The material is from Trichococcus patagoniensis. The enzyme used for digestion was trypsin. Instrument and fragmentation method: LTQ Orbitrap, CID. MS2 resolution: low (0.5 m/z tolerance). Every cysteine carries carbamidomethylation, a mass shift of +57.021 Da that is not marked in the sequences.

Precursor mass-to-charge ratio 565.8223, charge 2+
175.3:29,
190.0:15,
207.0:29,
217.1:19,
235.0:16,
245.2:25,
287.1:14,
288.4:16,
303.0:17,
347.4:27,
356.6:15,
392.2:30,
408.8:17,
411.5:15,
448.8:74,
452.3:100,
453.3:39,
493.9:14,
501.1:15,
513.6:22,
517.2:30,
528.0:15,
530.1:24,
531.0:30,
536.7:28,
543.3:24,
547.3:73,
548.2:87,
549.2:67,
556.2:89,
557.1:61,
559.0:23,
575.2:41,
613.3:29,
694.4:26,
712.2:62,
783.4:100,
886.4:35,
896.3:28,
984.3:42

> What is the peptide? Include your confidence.
SFLAHPAFIK (near certain, 99%)

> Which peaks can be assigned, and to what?
a2+ (207.0), b2-H2O+ (217.1), b2+ (235.0), y5++ (288.4), y6++ (356.6), y7++ (392.2), y8++ (448.8), b5+ (556.2), y5+ (575.2), y6+ (712.2), y7+ (783.4), y8+ (896.3), b9+ (984.3)

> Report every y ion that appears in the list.
y5, y6, y7 and y8.

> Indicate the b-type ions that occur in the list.
b2, b5 and b9.

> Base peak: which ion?
The peak at m/z 783.4 belongs to y7+, i.e. the last 7 residues (AHPAFIK), charge 1+.